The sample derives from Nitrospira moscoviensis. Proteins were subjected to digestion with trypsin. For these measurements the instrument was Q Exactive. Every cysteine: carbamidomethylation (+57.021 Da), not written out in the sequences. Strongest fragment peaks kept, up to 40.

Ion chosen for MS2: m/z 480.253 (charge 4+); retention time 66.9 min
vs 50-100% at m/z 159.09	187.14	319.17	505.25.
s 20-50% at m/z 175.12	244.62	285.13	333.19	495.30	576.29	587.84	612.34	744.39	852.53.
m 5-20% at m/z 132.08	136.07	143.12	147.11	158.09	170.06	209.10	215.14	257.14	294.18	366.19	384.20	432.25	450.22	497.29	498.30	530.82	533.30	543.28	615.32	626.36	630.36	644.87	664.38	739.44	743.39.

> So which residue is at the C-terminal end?
Arginine, i.e. R.

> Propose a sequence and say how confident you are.
1) HFVIKPSGFSELAWGSR (prob. 0.99)

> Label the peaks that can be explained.
159.09 imm(W) | 505.25 y4 | 319.17 y3 | 285.13 b2 | 175.12 y1 | 244.62 y4-NH3²⁺ | 576.29 y5 | 257.14 a2 | 158.09 y1-NH3 | 497.29 b4 | 615.32 b11²⁺ | 384.20 b3 | 366.19 b3-H2O

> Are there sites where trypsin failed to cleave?
Zero missed sites.